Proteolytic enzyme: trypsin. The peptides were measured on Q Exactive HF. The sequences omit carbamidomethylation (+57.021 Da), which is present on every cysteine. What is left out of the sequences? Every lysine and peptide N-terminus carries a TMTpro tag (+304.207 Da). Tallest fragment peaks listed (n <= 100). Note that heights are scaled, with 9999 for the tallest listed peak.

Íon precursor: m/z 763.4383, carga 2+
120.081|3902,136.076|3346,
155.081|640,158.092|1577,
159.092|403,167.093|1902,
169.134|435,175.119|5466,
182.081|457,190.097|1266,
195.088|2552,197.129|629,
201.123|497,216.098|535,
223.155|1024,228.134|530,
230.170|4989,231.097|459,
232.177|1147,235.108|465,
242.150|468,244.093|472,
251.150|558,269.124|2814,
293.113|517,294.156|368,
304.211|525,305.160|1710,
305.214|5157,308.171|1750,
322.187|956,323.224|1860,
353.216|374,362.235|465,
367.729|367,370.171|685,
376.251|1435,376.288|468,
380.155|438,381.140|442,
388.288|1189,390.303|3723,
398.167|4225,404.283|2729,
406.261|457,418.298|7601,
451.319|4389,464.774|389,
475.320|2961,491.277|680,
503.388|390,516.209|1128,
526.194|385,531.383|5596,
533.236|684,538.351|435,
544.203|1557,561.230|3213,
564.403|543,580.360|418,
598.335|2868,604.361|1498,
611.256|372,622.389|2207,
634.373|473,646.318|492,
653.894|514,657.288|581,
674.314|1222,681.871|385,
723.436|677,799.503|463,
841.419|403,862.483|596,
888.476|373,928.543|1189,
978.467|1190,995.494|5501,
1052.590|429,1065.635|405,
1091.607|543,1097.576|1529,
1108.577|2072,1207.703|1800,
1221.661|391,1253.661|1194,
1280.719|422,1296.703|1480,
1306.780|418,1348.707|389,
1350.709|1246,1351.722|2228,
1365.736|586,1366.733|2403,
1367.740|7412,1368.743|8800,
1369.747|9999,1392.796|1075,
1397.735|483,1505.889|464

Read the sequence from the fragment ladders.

Precursor (2+) at m/z 763.4383: neutral mass 1524.862 Da.

y fragments, read from the C-terminus, starting with one water and one proton (19.018):
y1 175.119: +156.101 = R
y2 322.187: +147.068 = F
y4 598.335: +276.148 = a gap that may be L/I + Y (this step gives no order)
y6 841.419: +243.084 = a gap that may be D + Q, or E + N, or G + W (this step gives no order)
y8 995.494: +154.075 = a gap that may be G + P (this step gives no order)
y9 1108.577: +113.083 = L/I
Gap between the last y ion and the whole peptide (MH+): 417.29 = L/I with the terminal +304.21

b ions: N-terminus first, starting mass one proton (1.007):
b1 418.298: +417.291 = L/I with the terminal +304.21
b2 531.383: +113.085 = L/I
b 799.503: +268.120 = a gap of unknown composition
b 928.543: +129.040 = E
b 1091.607: +163.064 = Y
End of the b ladder to MH+ - H2O: 416.25 = a gap of unknown composition

The complement of y 841.419 lies 114.05 from b 799.503: N
The complement of y 322.187 lies 113.08 from b 1091.607: L/I

That gives LL<gap 154.075>NEYLFR; these steps do not settle the rest. L = Leu or Ile.

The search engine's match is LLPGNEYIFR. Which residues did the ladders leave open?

154.075 = PG (calculated 154.074)
The whole peptide comes to 1524.863 Da, against 1524.862 measured.

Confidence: confident
Fragment assignments: y1 = 175.119, y2 = 322.187, y4 = 598.335, y6 = 841.419, y8 = 995.494, y9 = 1108.577, b1 = 418.298, b2 = 531.383, b5 = 799.503, b6 = 928.543, b7 = 1091.607, y1-NH3 = 158.092, y2-NH3 = 305.160, y8-NH3 = 978.467, a1 = 390.303, a2 = 503.388, internal PGN = 269.124, internal PGNE = 398.167, internal PGNEY = 561.230, internal PGNEYI = 674.314, imm. F = 120.081, imm. Y = 136.076, whole tag = 305.214